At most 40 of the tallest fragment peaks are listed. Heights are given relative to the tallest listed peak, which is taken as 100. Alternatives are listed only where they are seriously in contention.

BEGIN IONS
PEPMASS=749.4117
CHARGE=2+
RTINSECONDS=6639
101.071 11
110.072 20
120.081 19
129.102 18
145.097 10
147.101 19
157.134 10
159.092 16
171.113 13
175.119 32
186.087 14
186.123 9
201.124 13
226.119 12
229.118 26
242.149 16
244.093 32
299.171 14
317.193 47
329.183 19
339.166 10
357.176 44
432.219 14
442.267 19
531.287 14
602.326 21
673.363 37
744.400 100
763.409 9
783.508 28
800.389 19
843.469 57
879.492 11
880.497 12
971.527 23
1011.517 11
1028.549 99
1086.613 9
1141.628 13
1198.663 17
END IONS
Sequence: LDAGLGQVAAAVDAAR
Assignment confidence: probable, 90%
Molecular formula: C63H108N20O22
Theoretical neutral mass: 1496.7947 Da
Matched intensity: 74%
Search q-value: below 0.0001
From protein: Uncharacterized protein (CHLRE_18g749797v5, A0A2K3CNK3)
Protein's organism: Chlamydomonas reinhardtii
Neutral mass: 1496.809 Da
Order taken from the database: L1-D2
Explained peaks: y1 175.119, y3 317.193, y4 432.219, y5 531.287, y6 602.326, y7 673.363, y8 744.400, y9 843.469, y10 971.527, y11 1028.549, y12 1141.628, y13 1198.663, b2 229.118, b4 357.176, y11-NH3 1011.517, b4-H2O 339.166, a2 201.124, a4 329.183, int. GL 171.113, int. GQ 186.087, int. AGL 242.149, int. DAG 244.093, int. LGQ 299.171, immonium Q 101.071

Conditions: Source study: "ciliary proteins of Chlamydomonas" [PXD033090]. Taxon: Chlamydomonas reinhardtii. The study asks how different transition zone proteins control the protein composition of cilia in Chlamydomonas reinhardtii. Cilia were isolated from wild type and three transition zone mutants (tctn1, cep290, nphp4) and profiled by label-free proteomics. Cilia isolated by pH shock deciliation and sucrose gradient; RIPA lysis, acetone precipitation, reduction/alkylation, trypsin digestion in SDC; nano-LC C18 (EASY-nLC1200) on Q Exactive HF-X, DDA top 20 HCD; label-free quantification. Recorded for this sample: strain: 21gr (CC-1690, mt+); genotype: wild type; material: cilia. Proteolysis: trypsin. The technique used to fragment the peptides was HCD.